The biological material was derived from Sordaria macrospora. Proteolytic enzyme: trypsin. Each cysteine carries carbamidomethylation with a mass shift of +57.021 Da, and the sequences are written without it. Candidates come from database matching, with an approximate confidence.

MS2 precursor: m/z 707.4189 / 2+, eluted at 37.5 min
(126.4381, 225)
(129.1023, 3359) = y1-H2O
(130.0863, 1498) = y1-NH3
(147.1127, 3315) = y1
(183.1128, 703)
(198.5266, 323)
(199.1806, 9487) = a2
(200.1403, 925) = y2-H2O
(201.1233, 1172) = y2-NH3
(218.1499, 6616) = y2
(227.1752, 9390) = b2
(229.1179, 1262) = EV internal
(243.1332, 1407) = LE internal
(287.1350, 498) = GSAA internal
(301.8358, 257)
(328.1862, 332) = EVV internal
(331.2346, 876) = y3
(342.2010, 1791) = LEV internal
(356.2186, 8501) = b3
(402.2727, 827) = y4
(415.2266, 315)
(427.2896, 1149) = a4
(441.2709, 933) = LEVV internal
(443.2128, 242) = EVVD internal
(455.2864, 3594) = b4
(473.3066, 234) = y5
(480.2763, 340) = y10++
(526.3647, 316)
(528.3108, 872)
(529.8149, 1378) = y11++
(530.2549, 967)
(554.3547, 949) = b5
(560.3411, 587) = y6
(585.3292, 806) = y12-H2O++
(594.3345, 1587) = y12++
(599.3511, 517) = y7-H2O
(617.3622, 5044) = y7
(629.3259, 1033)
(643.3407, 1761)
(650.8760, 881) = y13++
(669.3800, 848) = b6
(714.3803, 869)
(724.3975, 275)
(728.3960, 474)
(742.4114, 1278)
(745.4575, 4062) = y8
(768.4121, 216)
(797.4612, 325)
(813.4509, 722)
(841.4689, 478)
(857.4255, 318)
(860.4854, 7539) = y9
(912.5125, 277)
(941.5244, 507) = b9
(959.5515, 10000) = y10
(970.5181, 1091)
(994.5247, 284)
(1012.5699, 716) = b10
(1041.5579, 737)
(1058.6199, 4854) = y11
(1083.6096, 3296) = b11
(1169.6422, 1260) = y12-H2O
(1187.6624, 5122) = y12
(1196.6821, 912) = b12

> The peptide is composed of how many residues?
14 residues in total.

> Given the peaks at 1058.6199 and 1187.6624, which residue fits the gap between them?
The separation is 129.0425, consistent with glutamate (E) at residue mass 129.0426.

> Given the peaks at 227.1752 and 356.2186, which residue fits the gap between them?
Taking the difference yields 129.0434, in agreement with glutamate (E), residue mass 129.0426.

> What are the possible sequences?
LLEVVDKGSAAIAK
Est. probability: 0.99

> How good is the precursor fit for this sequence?
A theoretical m/z of 707.4192 puts the error at -0.4 ppm.

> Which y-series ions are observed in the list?
y1, y2, y3, y4, y5, y6, y7, y8, y9, y10, y11, y12 and y13.

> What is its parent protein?
Peroxisomal hydratase-dehydrogenase-epimerase (SMACR_09269, A0A8S8ZHD1), residues 717 to 730.